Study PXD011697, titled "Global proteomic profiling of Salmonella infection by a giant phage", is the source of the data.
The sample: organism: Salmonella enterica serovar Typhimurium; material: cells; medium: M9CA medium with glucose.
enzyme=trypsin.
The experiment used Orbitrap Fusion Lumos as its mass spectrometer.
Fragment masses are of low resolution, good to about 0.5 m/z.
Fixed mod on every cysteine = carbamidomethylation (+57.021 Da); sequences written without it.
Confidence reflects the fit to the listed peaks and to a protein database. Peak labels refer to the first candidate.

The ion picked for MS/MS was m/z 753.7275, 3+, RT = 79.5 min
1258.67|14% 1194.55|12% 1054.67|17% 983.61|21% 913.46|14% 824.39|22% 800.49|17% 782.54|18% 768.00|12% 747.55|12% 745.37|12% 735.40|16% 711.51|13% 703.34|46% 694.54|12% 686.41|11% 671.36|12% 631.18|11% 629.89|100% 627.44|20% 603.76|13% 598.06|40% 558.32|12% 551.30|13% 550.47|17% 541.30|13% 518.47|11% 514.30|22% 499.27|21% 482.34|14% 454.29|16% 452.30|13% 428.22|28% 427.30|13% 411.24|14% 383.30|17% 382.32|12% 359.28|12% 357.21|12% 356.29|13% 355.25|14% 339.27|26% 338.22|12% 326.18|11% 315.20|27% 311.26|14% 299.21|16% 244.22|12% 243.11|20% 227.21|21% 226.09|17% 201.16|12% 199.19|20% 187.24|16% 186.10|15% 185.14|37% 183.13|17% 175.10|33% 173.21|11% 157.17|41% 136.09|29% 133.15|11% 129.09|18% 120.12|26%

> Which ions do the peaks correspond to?
175.10 (y1 +R); 359.28 (y3 +AL); 558.32 (y5 +QA); 686.41 (y6 +Q); 800.49 (y7 +N); 913.46 (y8 +I); 201.16 (b2 +SL); 243.11 (b4^2 +FH); 598.06 (b5 +L); 711.51 (b6 +I); 782.54 (b7 +A); 157.17 (y1-H2O); 541.30 (y5-NH3); 183.13 (b2-H2O); 173.21 (a2); 120.12 (imm(F)); 136.09 (imm(Y))

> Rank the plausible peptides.
SLFHLIAPSGYCINQQAALR (confidence 0.99)

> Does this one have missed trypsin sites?
Missed sites: 0.

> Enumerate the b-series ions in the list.
b2, b4, b5, b6 and b7.

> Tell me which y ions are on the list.
y1, y3, y5, y6, y7 and y8.